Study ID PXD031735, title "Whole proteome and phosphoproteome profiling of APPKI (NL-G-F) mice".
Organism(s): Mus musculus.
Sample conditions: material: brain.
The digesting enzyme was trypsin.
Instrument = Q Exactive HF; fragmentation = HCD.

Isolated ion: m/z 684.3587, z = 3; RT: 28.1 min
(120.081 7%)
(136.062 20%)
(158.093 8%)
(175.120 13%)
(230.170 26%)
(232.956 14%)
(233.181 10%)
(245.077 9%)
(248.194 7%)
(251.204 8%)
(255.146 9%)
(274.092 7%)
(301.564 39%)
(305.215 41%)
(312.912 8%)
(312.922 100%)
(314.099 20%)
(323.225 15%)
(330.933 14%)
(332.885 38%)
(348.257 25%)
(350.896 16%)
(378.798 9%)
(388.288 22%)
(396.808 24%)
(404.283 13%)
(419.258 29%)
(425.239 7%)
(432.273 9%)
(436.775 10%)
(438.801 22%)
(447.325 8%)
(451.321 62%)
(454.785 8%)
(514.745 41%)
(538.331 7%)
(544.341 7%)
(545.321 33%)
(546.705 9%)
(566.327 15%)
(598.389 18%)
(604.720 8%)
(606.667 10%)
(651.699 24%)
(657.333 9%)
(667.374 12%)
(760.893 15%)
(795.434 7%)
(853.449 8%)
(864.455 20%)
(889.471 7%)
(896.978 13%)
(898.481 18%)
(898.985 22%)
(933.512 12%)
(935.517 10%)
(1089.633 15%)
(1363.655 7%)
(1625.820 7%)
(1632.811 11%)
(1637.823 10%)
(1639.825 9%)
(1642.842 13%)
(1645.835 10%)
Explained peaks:
* 120.081 = Imm-F
* 305.215 = cleaved tag
* 419.258 = b1
* 432.273 = y4^2+
* 451.321 = y1
* 538.331 = a2
* 545.321 = y6^2+
* 566.327 = b2
* 651.699 = prec-H3PO4^3+
* 667.374 = b3
* 795.434 = b4
* 864.455 = b5-H3PO4
* 1089.633 = y6
* 1632.811 = y10
Hits:
1) [TMTpro]-NFTQS[Phospho]PEQQRK[TMTpro] [99%]
Mods: a TMTpro tag on the N-terminus, phosphorylation on S5 and a TMTpro tag on K11
Calculated mass: 2050.0494 Da
Precursor error: +2.4 ppm
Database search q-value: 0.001
From protein: General receptor for phosphoinositides 1-associated scaffold protein (Tamalin, Q9JJA9)
Organism: Mus musculus
Measured neutral mass: 2050.054 Da
Residues whose order the peaks leave open: P6-E7, Q8-R10